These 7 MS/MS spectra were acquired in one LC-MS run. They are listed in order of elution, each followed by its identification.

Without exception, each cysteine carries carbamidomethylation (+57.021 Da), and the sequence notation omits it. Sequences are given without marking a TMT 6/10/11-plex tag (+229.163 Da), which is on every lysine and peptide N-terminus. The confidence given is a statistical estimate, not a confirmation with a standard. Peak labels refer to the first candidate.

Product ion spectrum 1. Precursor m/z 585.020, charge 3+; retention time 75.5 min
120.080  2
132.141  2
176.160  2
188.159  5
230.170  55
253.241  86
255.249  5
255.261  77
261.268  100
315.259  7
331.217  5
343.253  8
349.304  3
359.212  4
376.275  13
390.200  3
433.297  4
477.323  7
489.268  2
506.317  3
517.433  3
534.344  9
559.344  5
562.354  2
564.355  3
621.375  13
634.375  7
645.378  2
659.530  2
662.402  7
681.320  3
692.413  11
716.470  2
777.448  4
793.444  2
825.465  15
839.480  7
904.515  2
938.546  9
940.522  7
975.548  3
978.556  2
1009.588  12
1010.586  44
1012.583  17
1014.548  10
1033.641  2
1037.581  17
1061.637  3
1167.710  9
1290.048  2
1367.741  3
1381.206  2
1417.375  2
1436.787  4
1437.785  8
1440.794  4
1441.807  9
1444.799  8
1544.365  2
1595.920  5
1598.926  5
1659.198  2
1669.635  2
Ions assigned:
376.275 y1 +K
477.323 y2 +T
564.355 y3 +S
621.375 y4 +G
692.413 y5 +A
839.480 y6 +F
940.522 y7 +T
1037.581 y8 +P
359.212 b1 +E
716.470 b2 +K
1061.637 b5 +PTF
331.217 a1
1033.641 a5
120.080 Imm-F
230.170 intact tag
Match: EKPTFAGSTK - high
PTMs: only the fixed ones
Cleavages seen: 9 of 9

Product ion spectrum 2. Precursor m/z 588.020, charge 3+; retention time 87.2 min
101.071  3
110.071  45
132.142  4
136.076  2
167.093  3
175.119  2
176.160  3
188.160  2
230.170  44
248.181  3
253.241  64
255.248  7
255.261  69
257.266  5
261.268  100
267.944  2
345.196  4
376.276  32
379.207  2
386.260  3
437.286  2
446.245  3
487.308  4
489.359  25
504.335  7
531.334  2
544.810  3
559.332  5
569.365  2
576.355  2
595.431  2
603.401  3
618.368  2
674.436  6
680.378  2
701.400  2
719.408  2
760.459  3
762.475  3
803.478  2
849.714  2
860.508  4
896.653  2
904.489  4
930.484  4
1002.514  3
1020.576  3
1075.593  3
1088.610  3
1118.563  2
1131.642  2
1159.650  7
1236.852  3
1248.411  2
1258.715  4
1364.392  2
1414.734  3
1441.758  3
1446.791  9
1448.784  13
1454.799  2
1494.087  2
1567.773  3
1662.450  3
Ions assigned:
376.276 y1 +K
504.335 y2 +Q
603.401 y3 +V
674.436 y4 +A
803.478 y5 +E
860.508 y6 +G
1088.610 b5
544.810 b5 2+
1159.650 b6 +A
1258.715 b7 +V
487.308 y2-NH3
101.071 Imm-Q
230.170 intact tag
Match: KEWGEAVQK - high
PTMs: only the fixed ones
Cleavages seen: 6 of 8

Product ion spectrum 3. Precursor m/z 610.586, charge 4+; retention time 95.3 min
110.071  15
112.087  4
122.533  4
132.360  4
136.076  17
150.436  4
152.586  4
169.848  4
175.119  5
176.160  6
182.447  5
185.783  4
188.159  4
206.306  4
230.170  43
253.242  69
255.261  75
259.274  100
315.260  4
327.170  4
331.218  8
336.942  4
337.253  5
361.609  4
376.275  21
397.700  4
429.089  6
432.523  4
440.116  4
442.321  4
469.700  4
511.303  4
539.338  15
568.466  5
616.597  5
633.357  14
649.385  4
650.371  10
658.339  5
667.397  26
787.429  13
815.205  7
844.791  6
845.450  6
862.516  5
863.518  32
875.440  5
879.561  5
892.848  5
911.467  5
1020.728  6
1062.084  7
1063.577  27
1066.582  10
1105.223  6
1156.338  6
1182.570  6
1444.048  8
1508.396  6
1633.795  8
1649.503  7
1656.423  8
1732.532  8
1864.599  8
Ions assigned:
376.275 y1 +K
539.338 y2 +Y
667.397 y3 +Q
863.518 y5 +PV
331.218 b1 +T
649.385 y3-H2O
633.357 b3-NH3
787.429 b5-NH3
112.087 Imm-R-NH3
136.076 Imm-Y
230.170 intact tag
Match: TYRPGVELCRDPVQYK - high
PTMs: only the fixed ones
Cleavages seen: 5 of 15

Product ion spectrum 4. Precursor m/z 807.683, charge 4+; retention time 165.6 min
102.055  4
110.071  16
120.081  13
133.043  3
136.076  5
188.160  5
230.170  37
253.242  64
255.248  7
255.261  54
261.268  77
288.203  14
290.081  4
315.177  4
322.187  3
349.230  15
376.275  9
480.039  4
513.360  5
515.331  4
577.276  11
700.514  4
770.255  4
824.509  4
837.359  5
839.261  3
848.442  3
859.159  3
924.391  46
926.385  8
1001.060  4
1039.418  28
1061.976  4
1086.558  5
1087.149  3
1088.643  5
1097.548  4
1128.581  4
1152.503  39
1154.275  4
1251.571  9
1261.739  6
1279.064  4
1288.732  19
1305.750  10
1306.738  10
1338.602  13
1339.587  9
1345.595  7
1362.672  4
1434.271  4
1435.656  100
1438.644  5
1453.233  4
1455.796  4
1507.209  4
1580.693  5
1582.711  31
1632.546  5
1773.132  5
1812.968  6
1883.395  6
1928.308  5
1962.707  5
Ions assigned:
288.203 y2 +IR
577.276 y4 +CE
837.359 y6 +ME
924.391 y7 +S
1039.418 y8 +D
1152.503 y9 +L
1251.571 y10 +V
1338.602 y11 +S
1435.656 y12 +P
1582.711 y13 +F
700.514 b2 +KL
1288.732 b7
290.081 int. EC
102.055 Imm-E
120.081 Imm-F
133.043 Imm-C(cam)
230.170 intact tag
Match: KLCVEAEKFPSVLDSMECEIR - very high
PTMs: only the fixed ones
Cleavages seen: 12 of 20

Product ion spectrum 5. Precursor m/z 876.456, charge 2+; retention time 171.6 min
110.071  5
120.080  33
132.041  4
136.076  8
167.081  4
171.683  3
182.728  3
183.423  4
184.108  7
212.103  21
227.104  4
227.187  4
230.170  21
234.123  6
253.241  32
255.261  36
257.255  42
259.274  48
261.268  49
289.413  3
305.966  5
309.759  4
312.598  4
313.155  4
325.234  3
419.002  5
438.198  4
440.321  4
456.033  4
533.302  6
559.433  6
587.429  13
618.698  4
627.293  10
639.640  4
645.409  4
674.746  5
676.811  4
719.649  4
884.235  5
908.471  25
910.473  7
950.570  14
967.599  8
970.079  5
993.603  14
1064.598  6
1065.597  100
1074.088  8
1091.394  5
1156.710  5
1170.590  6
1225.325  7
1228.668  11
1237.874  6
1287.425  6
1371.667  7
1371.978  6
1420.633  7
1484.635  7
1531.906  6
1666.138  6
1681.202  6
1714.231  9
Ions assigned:
313.155 y2 +FF
587.429 b1 +K
950.570 b4 +FTD
1065.597 b5 +D
533.302 b5 2+
1228.668 b6 +Y
559.433 a1
120.080 Imm-F
136.076 Imm-Y
230.170 intact tag
Match: KFTDDYPNFF - high
PTMs: only the fixed ones
Cleavages seen: 5 of 9

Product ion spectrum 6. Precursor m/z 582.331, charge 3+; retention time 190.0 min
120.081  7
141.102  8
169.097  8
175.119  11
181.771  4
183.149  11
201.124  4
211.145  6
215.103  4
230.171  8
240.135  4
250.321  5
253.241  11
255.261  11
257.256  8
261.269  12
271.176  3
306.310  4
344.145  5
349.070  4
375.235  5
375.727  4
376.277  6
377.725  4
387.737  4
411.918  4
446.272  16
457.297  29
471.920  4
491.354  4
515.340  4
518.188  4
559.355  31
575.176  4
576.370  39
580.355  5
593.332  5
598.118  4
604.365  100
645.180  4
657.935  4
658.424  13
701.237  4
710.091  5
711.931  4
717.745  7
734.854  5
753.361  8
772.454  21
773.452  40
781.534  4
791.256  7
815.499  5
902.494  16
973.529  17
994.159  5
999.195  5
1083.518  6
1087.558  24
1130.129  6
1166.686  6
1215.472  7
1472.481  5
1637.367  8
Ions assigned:
175.119 y1 +R
375.235 y3 +SI
446.272 y4 +A
559.355 y5 +I
658.424 y6 +V
773.452 y7 +D
902.494 y8 +E
973.529 y9 +A
457.297 b3 +LGG
604.365 b4 +F
772.454 b6 +PA
1087.558 b9 +AED
271.176 y2-NH3
576.370 a4
141.102 int. PA-CO
169.097 int. PA
201.124 int. SI
215.103 int. DV
240.135 int. PAA
344.145 int. EDV
120.081 Imm-F
230.171 intact tag
Match: LGGFPAAEDVIASIR - very high
PTMs: only the fixed ones
Cleavages seen: 10 of 14

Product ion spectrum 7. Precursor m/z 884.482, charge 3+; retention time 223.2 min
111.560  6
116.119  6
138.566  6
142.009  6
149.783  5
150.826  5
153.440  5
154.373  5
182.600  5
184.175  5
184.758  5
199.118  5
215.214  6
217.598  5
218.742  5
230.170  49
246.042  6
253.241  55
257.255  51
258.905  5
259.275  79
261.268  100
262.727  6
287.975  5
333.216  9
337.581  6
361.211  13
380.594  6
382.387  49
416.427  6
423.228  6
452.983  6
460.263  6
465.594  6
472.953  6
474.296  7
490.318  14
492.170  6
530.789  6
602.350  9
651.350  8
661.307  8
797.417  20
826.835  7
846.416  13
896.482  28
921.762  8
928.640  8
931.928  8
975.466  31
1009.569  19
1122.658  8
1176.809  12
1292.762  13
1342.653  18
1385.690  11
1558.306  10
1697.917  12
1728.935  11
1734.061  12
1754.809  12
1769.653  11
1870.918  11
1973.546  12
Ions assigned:
490.318 y2 +NK
797.417 y4 +FC
896.482 y5 +V
1009.569 y6 +L
1122.658 y7 +L
1292.762 y9 +AV
361.211 b1 +M
474.296 b2 +L
602.350 b3 +Q
846.416 b5 +ED
975.466 b6 +E
1342.653 b9-NH3
333.216 a1
230.170 intact tag
Match: MLQEDELRDAVLLVFCNK - very high
PTMs: only the fixed ones
Cleavages seen: 11 of 17

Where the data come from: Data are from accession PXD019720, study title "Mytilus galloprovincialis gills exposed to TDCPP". The sample under study is from Mytilus galloprovincialis. The sample: run type: fraction series; material: gills; mixed conditions: control, solvent control (acetone) and TDCPP 10 µg/L at 7 and 28 days; extract: high pH reversed-phase peptide fraction; fraction: fraction 6. Proteins were digested with trypsin. For these measurements the instrument was LTQ Orbitrap Elite.